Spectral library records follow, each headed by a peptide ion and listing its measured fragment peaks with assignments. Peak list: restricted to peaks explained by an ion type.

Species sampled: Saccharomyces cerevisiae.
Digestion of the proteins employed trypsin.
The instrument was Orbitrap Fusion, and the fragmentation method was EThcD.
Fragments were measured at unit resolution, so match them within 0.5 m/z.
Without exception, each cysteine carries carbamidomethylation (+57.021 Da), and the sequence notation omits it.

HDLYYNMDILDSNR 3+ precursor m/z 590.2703
270.1	77	c2+
360.0	41	z3+
383.2	73	c3+
491.2	36	y4+
546.2	32	c4+
583.2	93	b9++
584.4	100	parent-H2O+++
588.2	32	z5+
604.3	52	y5+
640.0	55	b10++
701.4	76	z6+
709.2	27	c5+
717.4	28	y6+
816.4	63	z7+
823.4	67	c6+
832.4	28	y7+
947.4	90	z8+
954.4	75	c7+
1061.4	50	z9+
1069.4	59	c8+
1182.5	35	c9+
1611.6	32	c13+
ID confidence: very high, 99%